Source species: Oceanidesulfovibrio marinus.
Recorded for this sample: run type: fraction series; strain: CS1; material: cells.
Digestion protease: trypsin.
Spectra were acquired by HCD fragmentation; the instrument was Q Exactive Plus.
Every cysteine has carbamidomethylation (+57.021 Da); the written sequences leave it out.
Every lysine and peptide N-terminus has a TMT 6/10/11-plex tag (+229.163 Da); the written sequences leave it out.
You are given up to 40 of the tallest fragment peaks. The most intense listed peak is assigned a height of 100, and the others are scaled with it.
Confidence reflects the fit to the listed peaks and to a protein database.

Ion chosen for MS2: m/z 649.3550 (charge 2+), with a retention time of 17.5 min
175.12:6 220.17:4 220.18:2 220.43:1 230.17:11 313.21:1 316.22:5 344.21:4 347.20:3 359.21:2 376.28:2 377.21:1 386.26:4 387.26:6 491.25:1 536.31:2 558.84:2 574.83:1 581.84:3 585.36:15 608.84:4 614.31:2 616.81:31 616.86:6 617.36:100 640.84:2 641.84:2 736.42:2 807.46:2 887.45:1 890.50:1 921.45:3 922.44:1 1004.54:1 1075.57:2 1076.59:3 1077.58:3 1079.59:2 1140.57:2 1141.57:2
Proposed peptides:
1) NM[+15.9949]ASLCK (fairly high, 90%)
Modifications: oxidation on M2
Molecular formula: C48[13C]8H98N12[15N]2O16S2
Theoretical neutral mass: 1296.6936 Da
Mass error: +1.4 ppm
Matched intensity: 14%
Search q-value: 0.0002
Protein: Beta-ketoacyl-[acyl-carrier-protein] synthase III (fabH, A0ABX6NDF6)
Species: Oceanidesulfovibrio marinus
Stretches of unproven order: S4-L5
Labelled peaks: 230.17 (cleaved tag), 316.22 (a1+), 344.21 (b1+), 376.28 (y1+), 491.25 (b2+), 536.31 (y2+), 640.84 (p-NH3++), 736.42 (y4+), 807.46 (y5+), 890.50 (y6-CH4SO+), 922.44 (b6+)